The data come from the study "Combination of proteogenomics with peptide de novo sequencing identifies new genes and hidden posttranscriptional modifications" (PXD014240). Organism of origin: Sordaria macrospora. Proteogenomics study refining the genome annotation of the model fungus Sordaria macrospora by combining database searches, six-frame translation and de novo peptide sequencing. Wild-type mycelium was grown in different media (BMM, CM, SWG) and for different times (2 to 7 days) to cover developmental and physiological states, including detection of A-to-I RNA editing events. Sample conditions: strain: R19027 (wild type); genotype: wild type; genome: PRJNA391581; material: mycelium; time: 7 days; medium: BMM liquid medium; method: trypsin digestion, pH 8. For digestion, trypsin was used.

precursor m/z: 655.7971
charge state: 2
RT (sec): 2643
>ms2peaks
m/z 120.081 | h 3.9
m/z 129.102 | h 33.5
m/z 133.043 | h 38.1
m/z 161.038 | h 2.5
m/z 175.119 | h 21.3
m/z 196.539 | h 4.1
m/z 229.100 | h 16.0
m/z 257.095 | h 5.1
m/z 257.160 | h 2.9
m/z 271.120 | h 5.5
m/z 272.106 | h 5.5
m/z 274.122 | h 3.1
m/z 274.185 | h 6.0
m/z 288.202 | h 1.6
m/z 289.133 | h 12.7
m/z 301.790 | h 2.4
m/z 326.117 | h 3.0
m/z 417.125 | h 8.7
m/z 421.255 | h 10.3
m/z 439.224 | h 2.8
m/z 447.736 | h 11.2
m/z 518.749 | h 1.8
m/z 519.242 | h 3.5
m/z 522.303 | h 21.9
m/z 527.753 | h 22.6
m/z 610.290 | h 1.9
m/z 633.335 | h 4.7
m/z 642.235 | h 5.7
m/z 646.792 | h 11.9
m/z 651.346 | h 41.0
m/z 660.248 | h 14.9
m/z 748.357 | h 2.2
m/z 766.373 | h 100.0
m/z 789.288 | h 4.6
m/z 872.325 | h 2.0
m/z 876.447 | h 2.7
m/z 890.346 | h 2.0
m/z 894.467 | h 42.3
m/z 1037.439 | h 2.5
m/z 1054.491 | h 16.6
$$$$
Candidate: AATEDDDAFSIR, 0.90
Molecular formula: C54H83N15O23 | Matched intensity: 13% | Bond coverage: 3 of 11 | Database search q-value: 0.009 | Species: Sordaria macrospora | Measured neutral mass: 1309.580 Da
Peak annotations:
* 175.119 = y(1)+
* 288.202 = y(2)+
* 522.303 = y(4)+
* 789.288 = b(8)+
* 646.792 = precursor-H2O++
* 120.081 = Imm-F